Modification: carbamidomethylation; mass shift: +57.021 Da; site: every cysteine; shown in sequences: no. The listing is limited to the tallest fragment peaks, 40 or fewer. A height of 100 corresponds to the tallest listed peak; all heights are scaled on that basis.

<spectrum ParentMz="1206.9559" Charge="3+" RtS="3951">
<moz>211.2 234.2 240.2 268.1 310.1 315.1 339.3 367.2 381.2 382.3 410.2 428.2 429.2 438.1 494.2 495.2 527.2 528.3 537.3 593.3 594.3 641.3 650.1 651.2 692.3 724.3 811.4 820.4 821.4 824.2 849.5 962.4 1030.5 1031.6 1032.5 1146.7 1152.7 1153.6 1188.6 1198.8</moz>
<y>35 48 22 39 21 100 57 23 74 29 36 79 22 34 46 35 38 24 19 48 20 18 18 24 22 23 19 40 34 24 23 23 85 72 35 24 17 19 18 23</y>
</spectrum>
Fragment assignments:
| m/z | ion |
|---|---|
| 234.2 | y_2 |
| 381.2 | y_3 |
| 494.2 | y_4 |
| 593.3 | y_5 |
| 692.3 | y_6 |
| 820.4 | y_8 |
| 1030.5 | y_10 |
| 849.5 | y_17++ |
| 315.1 | b_3 |
| 428.2 | b_4 |
| 527.2 | b_5 |
| 641.3 | b_6 |
| 811.4 | b_8 |
| 962.4 | b_18++ |
| 410.2 | b_4-H2O |
| 1153.6 | b_11-NH3 |
| 429.2 | b_4 M+1 |
| 594.3 | y_5 M+1 |
Rank 1: SVQLVNGIDEDMNSYTVGPIVANGDPIGAVVIFSK - 0.90
Modifications: none | Molecular formula: C160H256N40O53S | Mass error: +4.7 ppm | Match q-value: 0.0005 | Species: Bacillus subtilis | Measured neutral mass: 3617.846 Da

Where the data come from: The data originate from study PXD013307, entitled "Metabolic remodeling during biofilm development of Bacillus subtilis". The sample originates from Bacillus subtilis subsp. subtilis NCIB 3610 = ATCC 6051 = DSM 10. Recorded for this sample: strain: NCIB 3610; material: pellicle biofilm cells; time: 32 h. Proteins were digested with trypsin. Peptide fragmentation: HCD. Expect fragment mass errors of up to 0.5 m/z.